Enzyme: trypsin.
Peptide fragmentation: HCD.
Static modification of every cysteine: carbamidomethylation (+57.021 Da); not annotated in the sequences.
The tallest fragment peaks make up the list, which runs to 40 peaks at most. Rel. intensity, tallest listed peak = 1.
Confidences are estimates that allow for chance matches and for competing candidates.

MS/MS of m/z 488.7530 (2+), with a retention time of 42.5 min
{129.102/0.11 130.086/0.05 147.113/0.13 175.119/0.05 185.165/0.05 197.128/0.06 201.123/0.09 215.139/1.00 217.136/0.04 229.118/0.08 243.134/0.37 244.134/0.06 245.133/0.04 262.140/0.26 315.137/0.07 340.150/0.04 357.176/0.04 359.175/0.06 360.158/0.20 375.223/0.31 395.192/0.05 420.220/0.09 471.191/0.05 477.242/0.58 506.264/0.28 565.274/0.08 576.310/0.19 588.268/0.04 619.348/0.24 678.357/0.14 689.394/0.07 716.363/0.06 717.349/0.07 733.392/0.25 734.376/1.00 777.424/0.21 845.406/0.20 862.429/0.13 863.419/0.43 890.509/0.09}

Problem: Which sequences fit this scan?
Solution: LEN[Deamidated]LMLDK
How sure: secure

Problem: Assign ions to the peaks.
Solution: 129.102: y1-H2O | 130.086: y1-NH3 | 147.113: y1 | 201.123: int N[Deamidated]L-CO | 215.139: a2 | 217.136: int LM-CO | 229.118: int N[Deamidated]L | 243.134: b2 | 245.133: int LM | 262.140: y2 | 340.150: b3-H2O | 359.175: y6-NH3 2+ | 360.158: int N[Deamidated]LM | 375.223: y3 | 506.264: y4 | 619.348: y5 | 716.363: y6-H2O | 717.349: y6-NH3 | 734.376: y6 | 845.406: y7-H2O | 863.419: y7